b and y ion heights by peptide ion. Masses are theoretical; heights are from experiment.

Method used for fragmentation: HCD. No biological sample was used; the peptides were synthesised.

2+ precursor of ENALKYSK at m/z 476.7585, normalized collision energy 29
147.113	998	y1
234.145	599	y2
244.093	368	b2
315.130	271	b3
355.216	288	y6(2+)
397.208	999	y3
412.237	450	y7(2+)
525.303	830	y4
638.387	737	y5
709.424	861	y6
823.467	105	y7

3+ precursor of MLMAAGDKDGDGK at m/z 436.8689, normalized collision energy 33
147.113	388	y1
204.134	999	y2
245.132	811	b2
310.156	61	y6(2+)
319.161	152	y3
367.669	31	y7(2+)
376.183	507	y4
396.180	261	y8(2+)
431.699	564	y9(2+)
467.212	796	b9(2+)
467.217	796	y10(2+)
491.210	479	y5
532.737	482	y11(2+)
589.280	62	y12(2+)
619.305	330	y6
690.295	45	b7
734.332	135	y7
791.353	531	y8
862.390	653	y9
933.417	568	b9
933.427	568	y10
1064.468	41	y11

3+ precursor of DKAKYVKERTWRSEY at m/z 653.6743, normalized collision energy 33
182.081	57	y1
244.129	126	b2
315.166	98	b3
443.261	17	b4
499.246	45	y7(2+)
554.257	16	y4
563.767	31	y8(2+)
606.325	16	b5
610.343	34	b10(2+)
627.815	34	y9(2+)
677.349	207	y10(2+)
758.881	549	y11(2+)
822.928	580	y12(2+)
858.447	999	y13(2+)

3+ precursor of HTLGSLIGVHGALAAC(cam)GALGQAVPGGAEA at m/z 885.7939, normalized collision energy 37
239.114	271	b2
404.178	48	y5
496.251	63	b5
501.230	999	y6
536.799	76	b11(2+)
572.317	195	b12(2+)
609.336	65	b6
628.859	133	b13(2+)
664.378	167	b14(2+)
699.896	59	b15(2+)
779.912	60	b16(2+)
808.422	165	b17(2+)
843.941	157	b18(2+)
878.509	115	b9
1143.627	55	b12
1256.711	78	b13

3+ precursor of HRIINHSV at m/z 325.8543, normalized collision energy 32
118.086	210	y1
147.587	146	b2(2+)
204.129	55	b3(2+)
205.118	160	y2
260.671	133	b4(2+)
294.167	318	b2
317.693	433	b5(2+)
342.177	23	y3
386.222	84	b6(2+)
407.251	150	b3
429.738	45	b7(2+)
520.335	214	b4
634.378	999	b5

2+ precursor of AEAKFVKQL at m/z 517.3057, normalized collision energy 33
132.102	128	y1
201.087	999	b2
260.160	289	y2
272.124	168	b3
381.747	103	y6(2+)
387.729	33	b7(2+)
388.255	435	y3
400.219	211	b4
417.266	298	y7(2+)
451.758	400	b8(2+)
481.787	62	y8(2+)
487.324	133	y4
547.287	524	b5
634.392	311	y5
646.356	678	b6
762.487	189	y6
774.451	207	b7
833.524	275	y7
902.509	23	b8
962.567	24	y8

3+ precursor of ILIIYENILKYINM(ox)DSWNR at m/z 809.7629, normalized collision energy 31
175.119	89	y1
227.175	999	b2
340.259	443	b3
453.344	58	b4
562.273	166	y4
671.814	69	y10(2+)
677.300	65	y5
728.356	123	y11(2+)
824.336	76	y6
841.920	202	y13(2+)
906.441	124	y14(2+)
938.378	226	y7
987.973	519	y15(2+)
1044.515	480	y16(2+)
1051.463	102	y8
1070.063	90	b17(2+)
1101.057	360	y17(2+)
1157.599	87	y18(2+)
1214.526	172	y9
1342.621	128	y10
1455.705	78	y11

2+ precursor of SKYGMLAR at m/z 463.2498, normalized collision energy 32
175.119	481	y1
216.134	272	b2
246.156	36	y2
359.240	29	y3
379.198	98	b3
419.734	77	y7(2+)
490.281	39	y4
547.302	460	y5
710.365	999	y6

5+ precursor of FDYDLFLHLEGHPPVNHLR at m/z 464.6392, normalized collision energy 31
175.119	83	y1
213.135	15	y3(2+)
263.103	115	b2
278.164	69	y7(3+)
288.203	59	y2
368.217	291	y6(2+)
416.743	999	y7(2+)
425.262	49	y3
469.253	160	y12(3+)
506.948	55	y13(3+)
513.783	14	y9(2+)
539.305	119	y4
555.971	85	y14(3+)
578.305	61	y10(2+)
593.665	45	y15(3+)
632.008	67	y16(3+)
634.847	175	y11(2+)
638.373	85	y5
703.376	213	y12(2+)
735.426	426	y6
759.918	90	y13(2+)
832.479	531	y7
947.508	18	y16(2+)
1026.559	27	y9
1155.602	42	y10

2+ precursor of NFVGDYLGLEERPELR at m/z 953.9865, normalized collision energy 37
175.119	633	y1
262.119	946	b2
288.203	999	y2
361.187	318	b3
417.246	22	y3
418.208	24	b4
514.298	567	y4
521.288	31	y8(2+)
533.235	74	b5
549.799	104	y9(2+)
606.341	70	y10(2+)
670.399	140	y5
687.872	946	y11(2+)
696.299	41	b6
745.386	36	y12(2+)
773.897	42	y13(2+)
799.442	125	y6
809.383	14	b7
810.389	8	b14(2+)
823.431	66	y14(2+)
866.404	9	b8
896.965	41	y15(2+)
928.485	37	y7
979.488	7	b9
1041.569	24	y8
1098.590	97	y9
1211.674	31	y10
1374.738	31	y11
1393.675	35	b12
1489.765	32	y12
1490.727	37	b13
1546.786	45	y13
1619.770	85	b14
1645.854	13	y14
1732.854	16	b15

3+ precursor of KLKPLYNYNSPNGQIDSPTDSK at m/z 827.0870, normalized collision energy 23
147.113	38	y1
234.145	300	y2
370.281	128	b3
547.272	259	y5
567.819	106	b9(2+)
611.335	469	b10(2+)
629.799	999	y12(2+)
634.304	259	y6
673.315	225	y13(2+)
716.883	152	b12(2+)
743.481	93	b6
745.394	150	b13(2+)
749.331	513	y7
809.423	461	b14(2+)
811.868	81	y15(2+)
862.415	370	y8
865.965	304	b15(2+)
923.478	215	b16(2+)
966.994	118	b17(2+)
990.474	145	y9
1047.495	209	y10
1055.490	210	y19(2+)
1119.537	79	y20(2+)
1123.558	252	b20(2+)
1134.631	143	b9
1221.663	416	b10
1258.591	495	y12
1345.623	117	y13

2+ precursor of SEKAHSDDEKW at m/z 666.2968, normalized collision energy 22
462.235	190	y3
553.273	102	b5
558.259	245	y9(2+)
564.252	999	b10(2+)
577.262	130	y4
755.332	102	b7
779.321	128	y6
870.359	284	b8
916.380	131	y7
987.417	123	y8
999.401	224	b9

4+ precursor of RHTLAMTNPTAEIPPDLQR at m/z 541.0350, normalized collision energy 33
175.119	99	y1
198.111	11	b3(2+)
254.653	12	b4(2+)
290.172	40	b5(2+)
294.167	19	b2
303.178	13	y2
314.674	59	y5(2+)
355.692	11	b6(2+)
363.201	515	y6(2+)
375.194	15	b10(3+)
395.215	19	b3
406.216	50	b7(2+)
416.262	157	y3
463.237	252	b8(2+)
508.299	39	b4
511.764	34	b9(2+)
531.289	102	y4
544.284	40	b15(3+)
562.287	87	b10(2+)
579.336	136	b5
597.806	60	b11(2+)
628.341	429	y5
662.327	96	b12(2+)
710.377	95	b6
725.394	999	y6
811.424	83	b7
838.478	65	y7
925.467	345	b8
967.521	45	y8
1038.558	52	y9
1323.647	43	b12